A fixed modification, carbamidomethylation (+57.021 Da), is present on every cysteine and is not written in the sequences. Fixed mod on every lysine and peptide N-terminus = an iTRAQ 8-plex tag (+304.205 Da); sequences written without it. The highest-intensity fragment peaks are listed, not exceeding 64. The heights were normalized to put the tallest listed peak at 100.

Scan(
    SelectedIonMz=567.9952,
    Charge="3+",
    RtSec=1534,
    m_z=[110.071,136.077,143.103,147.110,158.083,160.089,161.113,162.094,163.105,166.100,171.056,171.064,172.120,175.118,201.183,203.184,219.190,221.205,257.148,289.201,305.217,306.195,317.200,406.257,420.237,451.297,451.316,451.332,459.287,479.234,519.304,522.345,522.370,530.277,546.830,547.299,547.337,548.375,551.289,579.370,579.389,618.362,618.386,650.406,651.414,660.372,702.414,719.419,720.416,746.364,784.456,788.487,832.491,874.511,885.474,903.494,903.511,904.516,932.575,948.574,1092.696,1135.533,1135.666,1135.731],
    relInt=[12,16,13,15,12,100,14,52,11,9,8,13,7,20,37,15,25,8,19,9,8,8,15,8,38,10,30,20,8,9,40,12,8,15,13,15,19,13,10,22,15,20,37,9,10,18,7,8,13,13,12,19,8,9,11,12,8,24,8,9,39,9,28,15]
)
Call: DVVTTTMAGAK
Confidence: 0.99
Modified residues: only the fixed ones
Molecular formula: C59[13C]14H128N18[15N]2O23S
Theoretical neutral mass: 1700.9592 Da
Matched intensity: 20%
Bond coverage: 8 of 10
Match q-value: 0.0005
Protein: Perilipin-2 (Plin2, P43883)
Measured neutral mass: 1700.964 Da
Stretches of unproven order: T5-M7
Fragment matches: 451.316 (y1), 522.345 (y2), 579.370 (y3), 650.406 (y4), 420.237 (b1), 519.304 (b2), 618.386 (b3), 719.419 (b4), 317.200 (y4-NH3++), 903.511 (b6-H2O)

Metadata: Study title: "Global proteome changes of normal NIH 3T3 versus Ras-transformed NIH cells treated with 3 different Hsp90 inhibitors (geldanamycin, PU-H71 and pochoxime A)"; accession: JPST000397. The sample analysed here came from Mus musculus. Sample conditions: material: cultured fibroblast cells; time: 24 h treatment; medium: DMEM with 10% fetal bovine serum; mixed in run: normal NIH-3T3 and Ras-transformed NIH-3T3 cells treated with vehicle (DMSO), geldanamycin, PU-H71 or pochoxime A. Proteolytic enzyme: trypsin. MS instrument: TripleTOF 5600.